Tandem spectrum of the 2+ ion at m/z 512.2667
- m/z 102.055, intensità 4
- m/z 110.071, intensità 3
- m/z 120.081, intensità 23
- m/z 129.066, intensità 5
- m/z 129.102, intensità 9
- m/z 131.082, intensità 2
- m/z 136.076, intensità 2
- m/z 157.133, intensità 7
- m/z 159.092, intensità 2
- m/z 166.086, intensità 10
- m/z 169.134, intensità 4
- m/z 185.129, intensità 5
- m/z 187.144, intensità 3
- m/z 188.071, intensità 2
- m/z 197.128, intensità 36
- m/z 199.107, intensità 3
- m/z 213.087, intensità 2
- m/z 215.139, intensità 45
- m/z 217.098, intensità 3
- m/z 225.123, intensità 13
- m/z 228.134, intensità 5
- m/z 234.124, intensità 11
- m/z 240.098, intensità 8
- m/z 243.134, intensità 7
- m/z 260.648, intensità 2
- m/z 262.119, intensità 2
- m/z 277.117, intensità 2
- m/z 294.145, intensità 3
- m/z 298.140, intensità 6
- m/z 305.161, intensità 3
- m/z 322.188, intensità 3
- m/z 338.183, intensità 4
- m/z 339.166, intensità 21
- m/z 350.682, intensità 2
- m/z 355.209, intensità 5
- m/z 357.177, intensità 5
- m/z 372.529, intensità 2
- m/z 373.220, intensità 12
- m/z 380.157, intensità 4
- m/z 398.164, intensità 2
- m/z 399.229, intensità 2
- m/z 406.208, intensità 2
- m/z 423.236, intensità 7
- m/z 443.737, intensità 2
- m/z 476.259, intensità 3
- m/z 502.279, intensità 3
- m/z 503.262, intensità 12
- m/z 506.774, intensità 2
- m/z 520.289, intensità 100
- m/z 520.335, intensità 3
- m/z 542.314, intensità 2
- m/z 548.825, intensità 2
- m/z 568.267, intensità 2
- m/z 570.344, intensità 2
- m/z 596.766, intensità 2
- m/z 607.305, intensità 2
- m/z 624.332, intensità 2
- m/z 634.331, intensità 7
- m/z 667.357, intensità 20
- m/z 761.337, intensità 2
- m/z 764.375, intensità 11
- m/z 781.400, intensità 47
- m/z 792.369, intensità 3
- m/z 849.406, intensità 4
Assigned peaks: {"166.086": "y1 +F", "322.188": "y2 +R", "423.236": "y3 +T", "520.289": "y4 +P", "260.648": "y4²⁺", "667.357": "y5 +F", "781.400": "y6 +N", "243.134": "b2 +EI", "357.177": "b3 +N", "305.161": "y2-NH3", "406.208": "y3-NH3", "502.279": "y4-H2O", "764.375": "y6-NH3", "225.123": "b2-H2O", "339.166": "b3-H2O", "102.055": "a1", "215.139": "a2", "503.262": "p-H2O²⁺", "199.107": "PT internal", "228.134": "IN internal", "234.124": "NF-CO internal", "262.119": "NF internal", "355.209": "PTR internal", "120.081": "imm. F"}
Candidate sequences:
#1 EINFPTRF (99%)
Modifications: none | Chemical formula: C48H70N12O13 | Monoisotopic mass: 1022.5185 Da | Precursor error: +0.3 ppm | Share of listed intensity explained: 68% | Cleavages seen: 6 of 7 | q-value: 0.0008 | Source protein: RRM domain-containing protein (hrpu-2, G4SPY0) | Organism: Caenorhabditis elegans | Neutral mass: 1022.519 Da | Specificity: one end was not made by the enzyme

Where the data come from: This sample is of Caenorhabditis elegans origin. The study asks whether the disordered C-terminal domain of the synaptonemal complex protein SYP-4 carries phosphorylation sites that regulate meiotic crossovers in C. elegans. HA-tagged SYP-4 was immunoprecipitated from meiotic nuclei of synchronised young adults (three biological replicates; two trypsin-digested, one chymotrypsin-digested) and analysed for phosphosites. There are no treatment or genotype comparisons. Experimental condition: strain: syp-4::ha(ie29); gfp::cosa-1(meIs8); genotype: HA-tagged SYP-4, GFP-tagged COSA-1; material: meiotic nuclei from germline; time: young adult (48 hours after L1); medium: peptone-enriched nematode growth medium with E. coli OP50; treatment: bait: anti-HA antibody (SYP-4::HA); extract: anti-HA immunoprecipitation, in-gel digestion. Protein digestion was performed with chymotrypsin.